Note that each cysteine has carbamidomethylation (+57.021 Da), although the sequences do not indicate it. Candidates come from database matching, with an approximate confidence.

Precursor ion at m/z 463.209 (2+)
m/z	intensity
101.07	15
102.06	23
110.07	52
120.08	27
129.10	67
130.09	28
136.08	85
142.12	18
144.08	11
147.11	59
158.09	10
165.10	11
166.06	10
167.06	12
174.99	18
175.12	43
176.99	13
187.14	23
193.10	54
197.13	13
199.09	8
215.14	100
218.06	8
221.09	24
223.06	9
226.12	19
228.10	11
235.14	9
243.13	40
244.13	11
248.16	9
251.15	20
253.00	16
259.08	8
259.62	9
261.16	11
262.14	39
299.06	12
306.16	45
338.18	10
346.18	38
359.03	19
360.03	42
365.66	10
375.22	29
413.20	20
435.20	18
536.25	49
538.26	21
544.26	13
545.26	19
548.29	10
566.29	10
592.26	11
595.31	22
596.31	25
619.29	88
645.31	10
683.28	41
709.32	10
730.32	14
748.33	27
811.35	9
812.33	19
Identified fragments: 175.12 = y1, 306.16 = y2, 435.20 = y3, 536.25 = y4, 683.28 = y5, 812.33 = y6, 243.13 = b2, 158.09 = y1-NH3, 259.62 = y4-H2O^2, 619.29 = y5-CH4SO, 748.33 = y6-CH4SO, 215.14 = a2, 102.06 = immonium E
Candidate: LEM(ox)TEMR
Confidence: 99%
Not ruled out: -
PTMs: oxidation on M3
Matched intensity: 32%
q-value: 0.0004
Observed mass: 924.403 Da

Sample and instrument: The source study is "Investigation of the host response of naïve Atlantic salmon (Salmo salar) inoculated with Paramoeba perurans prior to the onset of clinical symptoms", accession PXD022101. Material from Salmo salar was analysed. The digesting enzyme was trypsin. Spectra from Q Exactive, fragmentation method HCD.